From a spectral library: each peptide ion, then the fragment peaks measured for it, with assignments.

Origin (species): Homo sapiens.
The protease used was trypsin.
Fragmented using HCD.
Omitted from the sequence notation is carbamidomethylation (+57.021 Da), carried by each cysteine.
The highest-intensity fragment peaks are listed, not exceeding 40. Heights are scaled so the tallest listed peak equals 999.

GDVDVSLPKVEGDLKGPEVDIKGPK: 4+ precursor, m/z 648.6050
185.165/213
187.108/524 int(VS)
187.145/120
201.124/150 int(SL)
215.103/477 int(DV)
226.120/187
226.155/480 y2-H2O+
244.166/134 y2+
272.123/180 b3+
284.125/280 int(GPE)
301.188/454 y3+
302.135/194 int(DVS)
325.224/141 int(PKV)
387.151/241 b4+
429.279/170 y4+
520.295/202 y10++
542.368/241 y5+
584.341/155 y11++
626.316/332 int(PKVEGD)
630.268/150
631.288/174
636.029/235 y18+++
636.364/340 y18+++ isotope
640.880/173 y12++
641.387/186 y12++ isotope
657.396/144 y6+
703.066/166
739.400/430
756.463/161 y7+
774.094/123 y22+++
774.436/217
791.428/128 y15++
809.466/151
840.963/254 y16++
867.498/244 y8-H2O+
885.504/133 y8+
953.540/302 y18++
954.042/446 y18++ isotope
982.563/423 y9+
1039.582/999 y10+
Posterior probability: 99%